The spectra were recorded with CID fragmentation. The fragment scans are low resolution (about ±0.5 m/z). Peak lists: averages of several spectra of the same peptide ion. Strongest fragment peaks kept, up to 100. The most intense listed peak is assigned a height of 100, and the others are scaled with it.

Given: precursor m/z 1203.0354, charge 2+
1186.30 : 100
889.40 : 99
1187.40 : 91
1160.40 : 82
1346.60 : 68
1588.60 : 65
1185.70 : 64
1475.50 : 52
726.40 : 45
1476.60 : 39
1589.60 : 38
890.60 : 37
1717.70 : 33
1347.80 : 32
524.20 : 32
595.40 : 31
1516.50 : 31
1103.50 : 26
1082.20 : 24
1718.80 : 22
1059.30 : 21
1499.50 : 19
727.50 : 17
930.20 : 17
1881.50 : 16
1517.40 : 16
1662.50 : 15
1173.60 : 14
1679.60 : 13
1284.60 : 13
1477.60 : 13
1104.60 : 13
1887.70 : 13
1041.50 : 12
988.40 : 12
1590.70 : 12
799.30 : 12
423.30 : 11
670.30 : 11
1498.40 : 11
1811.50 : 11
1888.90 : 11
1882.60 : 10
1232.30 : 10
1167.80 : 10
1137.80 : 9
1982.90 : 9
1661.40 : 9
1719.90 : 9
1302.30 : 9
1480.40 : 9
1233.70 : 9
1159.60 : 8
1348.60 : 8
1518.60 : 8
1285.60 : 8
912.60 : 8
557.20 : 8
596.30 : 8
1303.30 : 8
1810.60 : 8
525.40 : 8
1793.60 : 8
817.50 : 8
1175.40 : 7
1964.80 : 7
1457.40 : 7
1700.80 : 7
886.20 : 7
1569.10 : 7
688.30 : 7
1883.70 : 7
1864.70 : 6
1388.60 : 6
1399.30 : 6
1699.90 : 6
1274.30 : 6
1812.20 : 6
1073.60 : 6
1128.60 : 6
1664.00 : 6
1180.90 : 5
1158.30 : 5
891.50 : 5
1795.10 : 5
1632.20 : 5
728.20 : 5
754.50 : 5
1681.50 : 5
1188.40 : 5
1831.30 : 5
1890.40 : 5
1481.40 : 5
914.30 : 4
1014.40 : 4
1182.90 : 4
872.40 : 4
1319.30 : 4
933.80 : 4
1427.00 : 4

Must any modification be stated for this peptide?
Yes. Modification entry: carbamidomethylation on C3.

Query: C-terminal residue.
Residue: arginine (R).

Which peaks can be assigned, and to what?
{"423.30": "y3", "524.20": "y4", "595.40": "y5", "726.40": "y6", "889.40": "y7", "988.40": "y8", "1103.50": "y9", "1232.30": "y10", "1346.60": "y11", "1475.50": "y12", "1588.60": "y13", "1717.70": "y14", "1887.70": "y16", "1082.20": "y18++", "688.30": "b6", "817.50": "b7", "930.20": "b8", "1059.30": "b9", "1173.60": "b10", "1302.30": "b11", "1516.50": "b13", "1679.60": "b14", "1810.60": "b15", "1881.50": "b16", "1982.90": "b17", "872.40": "y7-NH3", "1700.80": "y14-NH3", "557.20": "b5-H2O", "670.30": "b6-H2O", "799.30": "b7-H2O", "1041.50": "b9-H2O", "1284.60": "b11-H2O", "1499.50": "b13-NH3", "1662.50": "b14-NH3", "1793.60": "b15-NH3", "1864.70": "b16-NH3", "1964.80": "b17-H2O", "596.30": "y5 iso1", "727.50": "y6 iso1", "890.60": "y7 iso1", "1104.60": "y9 iso1", "1285.60": "b11-H2O iso1", "1303.30": "b11 iso1", "1476.60": "y12 iso1", "1517.40": "b13 iso1", "1589.60": "y13 iso1", "1718.80": "y14 iso1", "1811.50": "b15 iso1", "1882.60": "b16 iso1"}

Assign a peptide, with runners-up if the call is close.
1. ELC[Carbamidomethyl]DGLELENEDVYMATTFR [firm, 99%]

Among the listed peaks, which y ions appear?
y3, y4, y5, y6, y7, y8, y9, y10, y11, y12, y13, y14, y16 and y18.

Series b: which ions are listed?
b6, b7, b8, b9, b10, b11, b13, b14, b15, b16 and b17.